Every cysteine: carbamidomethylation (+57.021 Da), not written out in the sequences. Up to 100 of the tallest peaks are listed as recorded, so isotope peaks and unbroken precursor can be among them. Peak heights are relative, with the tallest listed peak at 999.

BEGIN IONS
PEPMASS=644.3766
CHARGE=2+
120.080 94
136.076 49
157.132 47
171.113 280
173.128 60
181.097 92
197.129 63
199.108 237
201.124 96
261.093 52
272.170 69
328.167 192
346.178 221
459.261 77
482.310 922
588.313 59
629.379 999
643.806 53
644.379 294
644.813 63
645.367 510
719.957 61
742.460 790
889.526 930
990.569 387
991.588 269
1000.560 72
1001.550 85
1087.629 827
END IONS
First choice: LSPTFLFPLPR, high, 99%
Formula: C64H98N14O14 | Calculated mass: 1286.7387 Da | Share of listed intensity explained: 83% | Bond coverage: 7 of 10 | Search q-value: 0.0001 | Source protein: ATP synthase mitochondrial F1 complex assembly factor 1 (LOC113493148, A0A7E5VET1) | Location: 77-87 | Residues the ladder does not order: L1-S2, P8-L9, P10-R11
Peak assignments: [(629.38, "y5+"), (889.53, "y7+"), (482.31, "y4+"), (1087.63, "y9+"), (742.46, "y6+"), (990.57, "y8+"), (644.38, "p++"), (171.11, "internal PT-CO"), (199.11, "internal PT"), (346.18, "internal PTF"), (328.17, "internal PTF-H2O"), (201.12, "b2+"), (120.08, "imm(F)"), (181.10, "internal PT-H2O"), (459.26, "internal PTFL"), (272.17, "y2+"), (173.13, "a2+")]

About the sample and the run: The study's record names Spodoptera frugiperda and Trichoplusia ni. Experimental condition: strain: High Five; material: cells; extract: tryptic peptides, high pH reversed-phase prefractionated; method: MaxQuant Andromeda peak list, HCD FTMS. Peptides were produced with trypsin as the protease. The peak lists were processed by MaxQuant, which moves fragments of known charge to their 1+ m/z.